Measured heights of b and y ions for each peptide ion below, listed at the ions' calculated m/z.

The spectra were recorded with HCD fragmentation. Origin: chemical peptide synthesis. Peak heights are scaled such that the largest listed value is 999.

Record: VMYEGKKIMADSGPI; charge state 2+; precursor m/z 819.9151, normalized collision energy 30
132.102 20 y1
229.155 999 y2
231.116 140 b2
286.176 120 y3
373.208 60 y4
394.180 40 b3
488.235 20 y5
523.222 20 b4
559.272 20 y6
580.244 20 b5
633.815 20 b11^2
690.313 30 y7
704.861 90 y13^2
708.339 20 b6
754.368 30 b14^2
770.381 70 y14^2
836.433 40 b7
931.492 40 y9
949.518 50 b8
1080.558 50 b9
1116.608 60 y11
1151.595 40 b10
1245.651 30 y12
1266.622 60 b11
1353.654 30 b12
1408.714 60 y13

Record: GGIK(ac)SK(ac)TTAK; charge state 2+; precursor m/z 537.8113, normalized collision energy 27
147.113 80 y1
218.150 70 y2
228.134 170 b3
319.198 90 y3
398.240 280 b4
420.245 150 y4
424.248 709 y7^2
480.790 450 y8^2
485.272 50 b5
509.301 60 y9^2
590.351 180 y5
655.377 20 b6
677.383 999 y6
756.425 10 b7
847.488 490 y7
857.473 10 b8
928.510 10 b9
960.572 10 y8

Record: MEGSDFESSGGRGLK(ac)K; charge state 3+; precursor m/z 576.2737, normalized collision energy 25
261.090 150 b2
318.112 20 b3
466.270 30 y9^2
530.791 30 y10^2
604.325 60 y11^2
661.839 60 y12^2
705.355 50 y13^2
733.865 999 y14^2
798.387 420 y15^2
931.532 10 y9

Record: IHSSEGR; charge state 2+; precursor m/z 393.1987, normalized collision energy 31
175.119 40 y1
232.140 110 y2
251.150 340 b2
336.657 809 y6^2
338.182 20 b3
361.183 10 y3
448.215 110 y4
535.247 999 y5
672.306 80 y6

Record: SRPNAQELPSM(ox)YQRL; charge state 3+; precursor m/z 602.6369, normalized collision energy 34
132.102 20 y1
244.140 90 b2
263.640 90 b5^2
288.203 40 y2
327.670 110 b6^2
392.191 140 b7^2
407.200 10 y6^2
416.262 40 y3
448.733 40 b8^2
455.236 110 b4
455.726 320 y7^2
512.268 20 y8^2
526.273 150 b5
579.325 110 y4
654.332 270 b6
726.360 60 y5
733.359 60 y12^2
783.374 999 b7
813.392 170 y6
896.458 230 b8
910.445 569 y7
1023.529 20 y8
1152.572 20 y9

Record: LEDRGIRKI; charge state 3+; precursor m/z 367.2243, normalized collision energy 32
260.197 30 y2
371.756 200 y6^2
416.298 20 y3
429.269 290 y7^2
484.785 160 b8^2
493.791 999 y8^2
571.283 20 b5
586.404 70 y5

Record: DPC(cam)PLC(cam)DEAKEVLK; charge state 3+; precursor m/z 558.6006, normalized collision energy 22
147.113 50 y1
213.087 80 b2
260.197 10 y2
344.224 30 y6^2
373.118 210 b3
408.745 20 y7^2
488.308 30 y4
546.274 60 y9^2
583.254 10 b5
602.816 50 y10^2
651.342 999 y11^2
658.268 10 b11^2
731.357 320 y12^2
764.345 20 b13^2

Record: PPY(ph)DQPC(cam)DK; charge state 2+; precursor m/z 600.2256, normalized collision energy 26
147.113 160 y1
195.113 20 b2
262.140 140 y2
422.170 40 y3
438.142 20 b3
519.223 220 y4
551.699 999 y8^2
553.169 480 b4
647.282 230 y5
681.228 340 b5
762.309 20 y6
778.281 20 b6
938.311 130 b7
1005.338 50 y7
1053.338 270 b8
1102.391 150 y8